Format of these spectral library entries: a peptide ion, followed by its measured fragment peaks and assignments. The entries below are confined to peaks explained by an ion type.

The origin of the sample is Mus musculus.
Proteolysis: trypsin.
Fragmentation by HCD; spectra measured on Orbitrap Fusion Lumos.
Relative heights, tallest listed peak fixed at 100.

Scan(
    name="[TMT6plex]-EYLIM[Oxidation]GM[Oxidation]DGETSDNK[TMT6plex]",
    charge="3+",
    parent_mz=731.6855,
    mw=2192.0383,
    mz_array=[136.076,230.170,320.091,331.218,359.213,376.276,490.319,494.282,522.276,605.346,607.366,635.360,692.378,748.445,793.425,831.481,888.504,895.480,922.475,952.503,979.490,980.489],
    intensity_array=[30,87,10,15,66,46,56,10,59,42,17,100,49,87,43,15,14,16,7,15,8,9],
    assignment=["imm. Y","tag ion","internal-GM[Oxidation]D","a1","b1","y1","y2","a2","b2","y3","a3","b3","y4","b4","y5","b5-CH4SO","b6-CH4SO","b5","y6","b6","y7","y7 M+1"]
)
Match confidence: 99%

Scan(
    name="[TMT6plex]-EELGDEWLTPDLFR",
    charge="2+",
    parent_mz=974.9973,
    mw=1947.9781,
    mz_array=[120.081,158.092,159.092,175.119,213.087,215.139,230.170,233.165,261.160,305.161,314.135,316.129,322.187,326.171,331.218,359.213,418.245,427.219,435.272,460.261,473.240,488.256,533.272,550.299,573.344,601.340,630.325,647.351,658.361,731.372,748.399,755.378,773.388,861.483,874.436,884.421,902.430,965.991,1047.562,1060.514,1070.501,1088.510,1158.593,1173.599,1176.604,1183.582,1201.593,1284.630,1291.631,1302.641,1348.652,1461.736,1514.720,1572.769,1590.777,1627.799],
    intensity_array=[7,5,16,39,20,3,39,7,4,14,5,3,11,14,23,37,8,3,100,25,4,61,7,4,10,22,20,32,15,5,14,3,94,17,16,4,93,18,38,27,4,60,12,7,72,3,40,15,10,22,35,32,17,7,24,3],
    assignment=["imm. F","y1-NH3","imm. W","y1","internal-PD","internal-LT","tag ion","internal-LF-CO","internal-LF","y2-NH3","internal-TPD","internal-EW","y2","internal-PDL","a1","b1","y3-NH3","internal-LTPD","y3","a2","internal-PDLF","b2","y4-NH3","y4","a3","b3","y5-NH3","y5","b4","y12^2","y6","b5-H2O","b5","y7","a6","b6-H2O","b6","precursor-H2O^2","y8","a7","b7-H2O","b7","y9-H2O","a8","y9","b8-H2O","b8","b9-H2O","y10","b9","y11","y12","b11","y13-H2O","y13","b12"]
)
Match confidence: 99%

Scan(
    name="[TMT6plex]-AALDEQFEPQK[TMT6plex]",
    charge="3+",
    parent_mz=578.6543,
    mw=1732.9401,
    mz_array=[120.081,198.124,217.082,226.119,229.118,230.170,240.098,244.158,245.077,249.123,258.108,259.108,273.213,277.119,292.684,301.197,301.208,344.250,355.125,359.249,372.245,373.135,376.276,457.334,485.329,487.308,504.335,583.377,584.362,600.356,601.388,701.404,711.389,712.419,729.398,730.430,829.462,839.445,857.457,877.498,976.530,987.497,1004.524,1105.572,1133.568],
    intensity_array=[50,1,2,2,1,19,5,3,8,3,2,2,3,5,5,18,8,2,1,1,27,1,46,3,34,13,29,1,1,96,100,11,2,10,49,7,18,3,71,4,5,1,6,2,5],
    assignment=["imm. F","internal-PQ-CO","internal-DE-CO","internal-PQ","internal-LD","tag ion","internal-EQ-H2O","y2-NH3^2","internal-DE","internal-FE-CO","internal-EQ","internal-FE-H2O","a1","internal-FE","y3-NH3^2","y3^2","b1","a2","internal-DEQ-H2O","y1-NH3","b2","internal-DEQ","y1","a3","b3","y2-NH3","y2","y3-H2O","y3-NH3","b4","y3","a5","b5-H2O","y4-H2O","b5","y4","a6","b6-H2O","b6","y5","a7","b7-NH3","b7","a8","b8"]
)
Match confidence: 99%

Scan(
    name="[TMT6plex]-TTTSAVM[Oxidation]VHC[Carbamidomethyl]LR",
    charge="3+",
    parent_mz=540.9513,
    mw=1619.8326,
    mz_array=[158.092,175.119,219.116,230.170,237.135,246.127,247.111,274.122,288.203,293.150,298.097,303.223,331.218,342.685,384.203,397.166,411.181,414.255,416.202,431.207,432.266,433.737,448.234,465.737,505.319,515.303,519.619,533.314,568.266,585.293,592.351,602.335,620.345,663.388,673.372,684.361,691.383,762.456,767.398,772.440,790.451,831.396,866.466,873.487,930.465,937.492,972.556,1024.536,1036.553,1125.581,1226.629],
    intensity_array=[2,12,2,6,4,4,2,2,6,21,6,2,6,4,5,3,2,2,3,5,8,3,30,2,3,8,9,15,8,61,8,31,56,22,15,42,100,12,61,1,37,10,14,13,2,12,3,5,2,2,1],
    assignment=["y1-NH3","y1","internal-VM[Oxidation]-CO","tag ion","internal-VH","internal-C[Carbamidomethyl]L-CO","internal-VM[Oxidation]","internal-C[Carbamidomethyl]L","y2","y4^2","internal-HC[Carbamidomethyl]","a1","b1","y5^2","y6-CH4SO^2","internal-VHC[Carbamidomethyl]","internal-HC[Carbamidomethyl]L","b2-H2O","y6^2","y3-NH3","b2","y7-CH4SO^2","y3","y7^2","a3","b3-H2O","precursor-CH4SO^3","b3","y4-NH3","y4","a4","b4-H2O","b4","a5","b5-H2O","y5","b5","a6","y6-CH4SO","b6-H2O","b6","y6","y7-CH4SO","b7-CH4SO","y7","b7","b8-CH4SO","y9-CH4SO","b8","y10-CH4SO","y11-CH4SO"]
)
Match confidence: 99%

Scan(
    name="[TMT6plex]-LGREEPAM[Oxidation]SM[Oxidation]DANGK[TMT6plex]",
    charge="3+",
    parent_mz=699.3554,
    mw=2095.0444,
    mz_array=[230.170,278.692,315.259,343.214,343.254,376.276,400.276,407.735,433.297,447.748,491.780,530.313,539.350,547.340,565.297,618.377,668.393,678.023,716.377,733.404,797.435,814.462,816.441,903.473,954.557,955.558,965.524,982.551,1065.591,1218.601,1219.600],
    intensity_array=[83,10,11,9,14,27,10,52,65,14,19,13,11,76,10,100,23,13,9,55,74,24,27,29,10,10,26,14,9,8,11],
    assignment=["tag ion","b3^2","a1","b4^2","b1","y1","b2","b5^2","y2","b6-NH3^2","b7^2","y3-NH3","b3-NH3","y3","b8^2","y4","b4-NH3","precursor-CH4SO^3","y5-NH3","y5","b5-NH3","b5","y6-CH4SO","y7-CH4SO","a7","a7 M+1","b7-NH3","b7","b8-CH4SO","y10-CH4SO","y10-CH4SO M+1"]
)
Match confidence: 99%

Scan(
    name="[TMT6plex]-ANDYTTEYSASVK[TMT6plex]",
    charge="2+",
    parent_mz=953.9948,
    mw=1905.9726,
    mz_array=[136.076,230.170,258.145,301.207,376.276,415.251,475.345,530.277,544.367,562.377,633.412,693.341,720.446,766.391,794.388,883.510,895.439,944.988,1012.550,1024.479,1113.599,1187.540,1214.645,1256.558,1377.709,1432.634],
    intensity_array=[11,100,10,14,91,15,24,97,10,32,22,24,33,12,17,26,23,29,14,38,13,28,18,12,33,16],
    assignment=["imm. Y","tag ion","internal-ASV","b1","y1","b2","y2","b3","y3-H2O","y3","y4","b4","y5","a5","b5","y6","b6","precursor-H2O^2","y7","b7","y8","b8","y9","b9-H2O","y10","b11"]
)
Match confidence: 99%